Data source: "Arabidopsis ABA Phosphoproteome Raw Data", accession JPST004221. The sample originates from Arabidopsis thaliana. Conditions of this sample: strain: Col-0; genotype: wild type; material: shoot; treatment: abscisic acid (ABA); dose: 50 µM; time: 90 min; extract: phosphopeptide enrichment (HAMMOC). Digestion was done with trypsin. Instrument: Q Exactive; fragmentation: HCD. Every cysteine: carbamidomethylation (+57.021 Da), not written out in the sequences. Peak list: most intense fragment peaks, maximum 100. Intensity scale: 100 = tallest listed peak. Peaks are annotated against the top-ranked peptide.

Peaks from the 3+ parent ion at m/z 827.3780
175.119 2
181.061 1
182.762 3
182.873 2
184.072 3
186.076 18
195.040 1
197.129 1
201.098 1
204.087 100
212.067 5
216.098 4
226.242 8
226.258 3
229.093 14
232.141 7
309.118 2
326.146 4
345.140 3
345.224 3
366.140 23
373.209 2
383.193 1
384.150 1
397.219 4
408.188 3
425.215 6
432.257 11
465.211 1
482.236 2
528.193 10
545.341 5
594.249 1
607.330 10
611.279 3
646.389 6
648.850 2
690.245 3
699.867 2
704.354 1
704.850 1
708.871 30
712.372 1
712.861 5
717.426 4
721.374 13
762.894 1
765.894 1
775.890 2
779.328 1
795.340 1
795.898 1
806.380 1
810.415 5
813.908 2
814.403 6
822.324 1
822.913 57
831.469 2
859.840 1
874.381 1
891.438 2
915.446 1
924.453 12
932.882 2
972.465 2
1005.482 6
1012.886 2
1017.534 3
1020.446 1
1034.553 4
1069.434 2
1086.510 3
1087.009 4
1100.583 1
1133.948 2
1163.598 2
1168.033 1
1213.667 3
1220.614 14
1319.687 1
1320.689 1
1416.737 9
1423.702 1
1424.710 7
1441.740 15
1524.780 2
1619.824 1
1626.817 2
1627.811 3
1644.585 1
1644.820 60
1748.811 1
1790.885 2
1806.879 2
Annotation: 175.119 -> y1; 186.076 -> oxonium HexNAc-H2O; 197.129 -> PV internal; 201.098 -> a2; 204.087 -> oxonium HexNAc; 212.067 -> b2-NH3; 229.093 -> b2; 232.141 -> y2; 309.118 -> b3-NH3; 326.146 -> b3; 345.224 -> y3; 366.140 -> oxonium HexHexNAc; 373.209 -> ATLS internal; 383.193 -> PVGE internal; 397.219 -> a4; 408.188 -> b4-NH3; 425.215 -> b4; 432.257 -> y4; 465.211 -> b5-NH3; 482.236 -> b5; 528.193 -> oxonium Hex2HexNAc; 545.341 -> y5; 594.249 -> b6-NH3; 607.330 -> y12^2+; 611.279 -> b6; 646.389 -> y6; 717.426 -> y7; 721.374 -> Y0^2+; 779.328 -> b8-NH3; 822.913 -> Y1^2+; 831.469 -> y8; 924.453 -> Y2^2+; 1005.482 -> Y3^2+; 1017.534 -> y10; 1086.510 -> Y4^2+; 1087.009 -> Y4^2+ M+1; 1441.740 -> Y0; 1644.820 -> Y1; 1790.885 -> Y1+Fuc
Candidate: NNPVGEN(HexNAc2Hex3Fuc1)ATLSLGR (0.90)
Chemical formula: C99H166N22O51
Monoisotopic mass: 2479.1072 Da
Error: +2.0 ppm
Matched intensity: 71%
Precursor neutral mass: 2479.112 Da
Residues whose order the peaks leave open: none